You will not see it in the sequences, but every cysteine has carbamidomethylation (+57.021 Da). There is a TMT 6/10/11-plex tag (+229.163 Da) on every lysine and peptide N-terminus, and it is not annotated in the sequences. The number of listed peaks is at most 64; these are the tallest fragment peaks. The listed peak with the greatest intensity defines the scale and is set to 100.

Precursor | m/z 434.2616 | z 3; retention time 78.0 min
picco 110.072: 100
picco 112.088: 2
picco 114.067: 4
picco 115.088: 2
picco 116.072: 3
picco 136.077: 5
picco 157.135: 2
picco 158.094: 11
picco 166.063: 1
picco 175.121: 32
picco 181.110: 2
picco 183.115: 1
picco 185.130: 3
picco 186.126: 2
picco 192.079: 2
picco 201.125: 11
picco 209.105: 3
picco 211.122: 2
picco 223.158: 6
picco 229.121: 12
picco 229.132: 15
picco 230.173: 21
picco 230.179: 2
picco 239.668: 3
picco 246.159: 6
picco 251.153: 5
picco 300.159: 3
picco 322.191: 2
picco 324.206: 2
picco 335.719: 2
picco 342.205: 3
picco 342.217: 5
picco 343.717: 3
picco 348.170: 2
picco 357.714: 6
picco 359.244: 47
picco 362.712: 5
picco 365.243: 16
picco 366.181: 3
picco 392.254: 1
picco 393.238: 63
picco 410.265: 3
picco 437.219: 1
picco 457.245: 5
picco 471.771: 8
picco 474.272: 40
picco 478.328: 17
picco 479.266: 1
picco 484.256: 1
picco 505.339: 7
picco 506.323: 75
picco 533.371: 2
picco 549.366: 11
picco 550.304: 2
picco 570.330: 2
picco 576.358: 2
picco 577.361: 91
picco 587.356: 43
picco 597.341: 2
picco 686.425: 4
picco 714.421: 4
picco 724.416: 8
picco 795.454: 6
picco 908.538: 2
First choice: YIAHLDLAR - very strong, 99%
PTMs: only the fixed ones
Calculated monoisotopic mass: 1299.7502 Da
Error: +9.8 ppm
Share of listed intensity explained: 93%
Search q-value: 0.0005
From protein: Radical sam protein, putative (Dhaf_4340, B8FUS5)
Protein positions: 18-26
Taxon: Desulfitobacterium hafniense
Neutral mass: 1299.763 Da
Residues the ladder does not order: none
Assigned peaks: 110.072 is Imm-H, 112.088 is Imm-R-17, 136.077 is Imm-Y, 157.135 is int(IA-28), 158.094 is y1-17, 175.121 is y1, 181.110 is int(AH-28), 185.130 is int(IA), 201.125 is int(LD-28), 209.105 is int(AH), 223.158 is int(HL-28), 229.121 is int(LD), 229.132 is y2-17, 230.173 is cleaved tag, 246.159 is y2, 251.153 is int(HL), 300.159 is int(DLA), 322.191 is int(IAH), 342.205 is int(LDL), 342.217 is y3-17, 357.714 is b4^2+, 359.244 is y3, 362.712 is y6^2+, 365.243 is a1, 366.181 is int(HLD), 393.238 is b1, 437.219 is int(AHLD), 457.245 is y4-17, 471.771 is b6^2+, 474.272 is y4, 478.328 is a2, 479.266 is int(HLDL), 506.323 is b2, 549.366 is a3, 570.330 is y5-17, 577.361 is b3, 587.356 is y5, 686.425 is a4, 714.421 is b4, 724.416 is y6, 795.454 is y7, 908.538 is y8

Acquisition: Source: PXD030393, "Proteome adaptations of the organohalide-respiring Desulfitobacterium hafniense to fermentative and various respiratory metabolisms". The sample is from Desulfitobacterium hafniense DCB-2. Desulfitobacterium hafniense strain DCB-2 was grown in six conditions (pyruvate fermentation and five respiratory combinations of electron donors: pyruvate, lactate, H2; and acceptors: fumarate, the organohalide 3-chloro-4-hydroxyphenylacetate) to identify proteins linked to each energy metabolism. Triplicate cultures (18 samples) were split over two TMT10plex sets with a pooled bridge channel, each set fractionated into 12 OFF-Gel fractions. Recorded for this sample: strain: DCB-2; material: cells; extract: OFF-Gel peptide fraction; fraction: 09. Cleaved with trypsin. MS/MS on Orbitrap Fusion Lumos, fragmentation by HCD.